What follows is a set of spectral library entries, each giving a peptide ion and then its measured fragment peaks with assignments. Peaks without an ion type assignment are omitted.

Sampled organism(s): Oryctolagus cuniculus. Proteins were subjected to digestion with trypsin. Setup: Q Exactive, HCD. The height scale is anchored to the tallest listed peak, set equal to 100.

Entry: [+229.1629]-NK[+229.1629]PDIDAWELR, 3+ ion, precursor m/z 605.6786
230.170[100] "tag ion",175.119[96] "y1",571.334[96] "b6²⁺",674.361[83] "y5",288.203[83] "y2",
457.279[80] "b4²⁺",159.092[73] "imm W",344.213[32] "b1",158.092[30] "y1-NH3",902.472[30] "y7",
764.414[27] "b9²⁺",1114.554[25] "y9",351.239[21] "b2²⁺",271.176[20] "y2-NH3",112.087[10] "imm R-NH3",
258.123[9] "internal AW",102.055[9] "imm E",699.892[9] "b8²⁺",789.383[8] "y6",736.411[8] "y10²⁺",
513.821[8] "b5²⁺"
Conf.: 0.99

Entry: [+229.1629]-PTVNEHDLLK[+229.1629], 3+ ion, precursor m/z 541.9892
110.072[100] "imm H",376.276[28] "y1",230.170[24] "tag ion",489.359[22] "y2",770.425[18] "b5",
641.382[17] "b4",717.470[15] "y4",742.431[15] "a5",428.271[14] "b2",511.759[14] "b7²⁺",
602.444[13] "y3",527.339[10] "b3",253.093[8] "internal HD",102.055[7] "imm E",499.344[7] "a3",
854.533[4] "y5",454.244[4] "b6²⁺"
Conf.: 0.99

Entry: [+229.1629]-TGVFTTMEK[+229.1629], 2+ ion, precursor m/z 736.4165
230.170[100] "tag ion",459.313[29] "a3",376.275[25] "y1",388.239[22] "b2",487.307[22] "b3",
331.217[18] "b1",838.450[17] "y5",505.317[16] "y2",636.359[13] "y3",634.376[13] "b4",
303.223[12] "a1",985.522[12] "y6",606.381[10] "a4",1141.612[8] "y8",836.469[8] "b6",
1096.554[7] "b8",120.081[6] "imm F",808.479[6] "a6"
Conf.: 0.99